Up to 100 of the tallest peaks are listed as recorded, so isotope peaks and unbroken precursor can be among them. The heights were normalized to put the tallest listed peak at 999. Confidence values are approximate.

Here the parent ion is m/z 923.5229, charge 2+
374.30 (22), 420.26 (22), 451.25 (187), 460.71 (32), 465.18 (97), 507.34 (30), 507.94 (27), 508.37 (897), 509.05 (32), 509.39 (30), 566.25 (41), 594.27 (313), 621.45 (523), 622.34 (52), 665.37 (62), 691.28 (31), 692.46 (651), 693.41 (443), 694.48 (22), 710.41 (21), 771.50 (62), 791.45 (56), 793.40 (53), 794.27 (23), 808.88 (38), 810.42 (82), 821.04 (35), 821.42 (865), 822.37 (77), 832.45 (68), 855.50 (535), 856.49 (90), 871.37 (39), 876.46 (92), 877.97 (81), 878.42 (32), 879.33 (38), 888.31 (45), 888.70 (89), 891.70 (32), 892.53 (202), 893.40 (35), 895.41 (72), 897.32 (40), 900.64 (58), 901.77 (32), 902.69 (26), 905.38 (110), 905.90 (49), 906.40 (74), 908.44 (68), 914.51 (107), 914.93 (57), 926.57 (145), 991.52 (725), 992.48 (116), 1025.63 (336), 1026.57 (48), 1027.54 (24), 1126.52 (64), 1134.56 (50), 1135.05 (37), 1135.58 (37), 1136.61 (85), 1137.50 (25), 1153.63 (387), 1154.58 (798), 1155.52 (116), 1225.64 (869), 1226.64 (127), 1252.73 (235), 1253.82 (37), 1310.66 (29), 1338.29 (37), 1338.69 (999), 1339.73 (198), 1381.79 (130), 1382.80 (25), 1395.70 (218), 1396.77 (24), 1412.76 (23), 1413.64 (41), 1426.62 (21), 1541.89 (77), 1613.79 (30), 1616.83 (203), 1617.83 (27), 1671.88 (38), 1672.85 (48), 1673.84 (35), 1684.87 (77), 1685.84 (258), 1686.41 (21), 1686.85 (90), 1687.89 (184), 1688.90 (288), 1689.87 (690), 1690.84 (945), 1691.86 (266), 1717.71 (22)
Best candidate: [TMTpro]-C[Carbamidomethyl]EVQVAYAIGK[TMTpro], 99%
Calculated mass: 1845.0316 Da
Precursor mass error: -0.2 ppm
Intensity explained: 64%
Cleavages seen: 10 of 10
From protein: S-adenosylmethionine synthase (metK, A0ABY3WMX8)
Species: Streptomyces formicae
Residues the ladder does not order: none
Fragment ions: 1338.69 -> b9, 508.37 -> y2, 1225.64 -> b8, 821.42 -> b4, 1154.58 -> b7, 991.52 -> b6, 692.46 -> y4, 855.50 -> y5, 621.45 -> y3, 1153.63 -> y8, 1025.63 -> y7, 594.27 -> b2, 1252.73 -> y9, 1395.70 -> b10, 892.53 -> a5, 1339.73 -> b9 M+1, 451.25 -> y1, 926.57 -> y6, 1381.79 -> y10, 1226.64 -> b8 M+1, 1155.52 -> b7 M+1, 992.48 -> b6 M+1, 914.51 -> parent-H2O²⁺, 465.18 -> b1, 856.49 -> y5 M+1, 1136.61 -> b7-H2O or y8-NH3, 822.37 -> b4 M+1, 665.37 -> a3, 793.40 -> a4, 622.34 -> y3 M+1, 1026.57 -> y7 M+1, 566.25 -> a2, 1253.82 -> y9 M+1, 1310.66 -> a9, 1382.80 -> y10 M+1, 1396.77 -> b10 M+1

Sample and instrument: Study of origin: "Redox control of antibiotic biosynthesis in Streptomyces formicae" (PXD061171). Species: Streptomyces formicae. The sample: material: whole-cell biomass; medium: SFM agar; time: 5 days growth. Protein cleavage by trypsin. Note that the data were acquired on Orbitrap Eclipse with CID fragmentation. MS2 resolution: low (0.5 m/z tolerance).